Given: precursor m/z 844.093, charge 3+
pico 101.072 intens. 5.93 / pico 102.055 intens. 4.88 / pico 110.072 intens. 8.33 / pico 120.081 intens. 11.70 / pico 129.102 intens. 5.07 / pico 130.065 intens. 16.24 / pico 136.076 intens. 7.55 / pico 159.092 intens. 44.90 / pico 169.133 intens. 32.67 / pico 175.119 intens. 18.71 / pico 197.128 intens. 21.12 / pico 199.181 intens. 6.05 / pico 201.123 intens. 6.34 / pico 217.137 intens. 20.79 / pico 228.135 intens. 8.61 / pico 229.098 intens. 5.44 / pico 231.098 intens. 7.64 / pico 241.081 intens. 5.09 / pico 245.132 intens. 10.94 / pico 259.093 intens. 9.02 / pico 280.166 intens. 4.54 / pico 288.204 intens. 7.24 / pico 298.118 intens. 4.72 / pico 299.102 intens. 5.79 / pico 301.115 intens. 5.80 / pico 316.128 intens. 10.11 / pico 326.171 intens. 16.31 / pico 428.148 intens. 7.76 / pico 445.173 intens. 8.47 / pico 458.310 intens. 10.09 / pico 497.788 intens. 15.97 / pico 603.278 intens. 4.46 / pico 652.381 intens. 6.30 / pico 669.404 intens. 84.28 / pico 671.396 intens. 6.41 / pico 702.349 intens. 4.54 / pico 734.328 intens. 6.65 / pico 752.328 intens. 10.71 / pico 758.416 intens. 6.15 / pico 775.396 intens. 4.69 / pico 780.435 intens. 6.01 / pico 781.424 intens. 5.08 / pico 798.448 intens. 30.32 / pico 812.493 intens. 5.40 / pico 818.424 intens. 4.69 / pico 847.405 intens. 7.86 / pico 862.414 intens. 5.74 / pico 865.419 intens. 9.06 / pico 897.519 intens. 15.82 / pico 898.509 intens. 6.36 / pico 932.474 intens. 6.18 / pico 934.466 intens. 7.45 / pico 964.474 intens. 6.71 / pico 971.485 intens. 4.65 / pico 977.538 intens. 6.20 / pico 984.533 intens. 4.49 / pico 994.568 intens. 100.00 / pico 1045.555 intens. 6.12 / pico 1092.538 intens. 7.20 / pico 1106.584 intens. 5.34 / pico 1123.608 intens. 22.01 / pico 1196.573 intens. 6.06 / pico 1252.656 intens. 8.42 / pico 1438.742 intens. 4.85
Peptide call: MLSATTM(ox)IVQWEEPVEPNGLIR
Confidence: medium, 65%
Lower-ranked matches: M(ox)LSATTMIVQWEEPVEPNGLIR (very low, 30%)
These differ only in where the modification sits.
Observed mass: 2529.257 Da
Assigned peaks for the leading candidate:
994.568: y9+
669.404: y6+
159.092: W immonium
169.133: internal-PV-CO
798.448: y7+
1123.608: y10+
197.128: internal-PV
217.137: a2+
175.119: y1+
326.171: internal-EPV
497.788: y9++
897.519: y8+
245.132: b2+
752.328: b7+
316.128: internal-WE
458.310: y4+
865.419: b8+
259.093: internal-EE
228.135: internal-VQ
445.173: internal-WEE
1252.656: y11+
847.405: b8-H2O+
231.098: internal-EE-CO
288.204: y2+
1092.538: b10+
964.474: b9+
734.328: b7-H2O+
201.123: internal-LS
652.381: y6-NH3+
977.538: y9-NH3+
780.435: y7-H2O+
101.072: Q immonium
1106.584: y10-NH3+
241.081: internal-EE-H2O
781.424: y7-NH3+
102.055: E immonium
1438.742: y12+
298.118: internal-WE-H2O
775.396: y13-NH3++

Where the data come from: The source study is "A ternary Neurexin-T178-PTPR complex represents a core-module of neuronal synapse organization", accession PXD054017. The study's record names Mus musculus and Rattus norvegicus. Multi-epitope affinity purifications with many antibodies against synaptic proteins, using solubilized mouse brain membranes, were analysed by label-free MS to map trans-synaptic protein networks; IgG and target-knockout APs serve as negative controls. Knockdown of the tetraspanin T178B in cultured neurons tested its role in the Neurexin-T178-PTPR core module. The enzyme used for digestion was trypsin.